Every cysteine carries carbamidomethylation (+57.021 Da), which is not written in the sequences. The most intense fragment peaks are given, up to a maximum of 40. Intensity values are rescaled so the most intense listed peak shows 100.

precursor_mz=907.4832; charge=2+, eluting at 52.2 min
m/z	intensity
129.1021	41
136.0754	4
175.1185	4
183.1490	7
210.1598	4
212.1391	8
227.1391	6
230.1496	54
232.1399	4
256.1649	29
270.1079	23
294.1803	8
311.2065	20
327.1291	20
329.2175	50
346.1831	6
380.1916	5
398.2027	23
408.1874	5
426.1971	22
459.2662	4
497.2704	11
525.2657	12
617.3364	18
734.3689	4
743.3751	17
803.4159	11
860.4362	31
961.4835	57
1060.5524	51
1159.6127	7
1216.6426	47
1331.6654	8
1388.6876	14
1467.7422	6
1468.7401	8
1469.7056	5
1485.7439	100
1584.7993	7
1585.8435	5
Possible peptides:
#1 TKVPGDGVVTGWGTINGR (prob. 99%)
Modified residues: none | Monoisotopic mass: 1812.9482 Da | Precursor error: +2.0 ppm | Bonds covered: 15 of 17 | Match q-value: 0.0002 | Precursor neutral mass: 1812.952 Da | Order taken from the database: T1-K2, G13-T14
Annotated peaks: 175.1185 (y1), 212.1391 (b2-H2O), 230.1496 (b2), 232.1399 (y2), 256.1649 (GVV internal), 270.1079 (PGD internal), 311.2065 (b3-H2O), 327.1291 (PGDG internal), 329.2175 (b3), 346.1831 (y3), 426.1971 (PGDGV internal), 459.2662 (y4), 497.2704 (b11-H2O^2), 525.2657 (PGDGVV internal), 617.3364 (y6), 734.3689 (y15-H2O^2), 743.3751 (y15^2), 803.4159 (y7), 860.4362 (y8), 961.4835 (y9), 1060.5524 (y10), 1159.6127 (y11), 1216.6426 (y12), 1331.6654 (y13), 1388.6876 (y14), 1467.7422 (y15-H2O), 1468.7401 (y15-H2O 13C), 1485.7439 (y15), 1584.7993 (y16)

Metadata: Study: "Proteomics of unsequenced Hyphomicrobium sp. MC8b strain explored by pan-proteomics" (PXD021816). Material from Hyphomicrobium sp. MC8b was analysed. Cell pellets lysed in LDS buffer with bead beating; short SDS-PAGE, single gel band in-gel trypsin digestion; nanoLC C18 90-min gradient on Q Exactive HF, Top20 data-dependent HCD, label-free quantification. Recorded for this sample: strain: MC8b; material: cells; medium: mineral minimal medium; time: exponential phase; genome: PRJEB40967. Cleaved with trypsin. The instrument used was Q Exactive HF.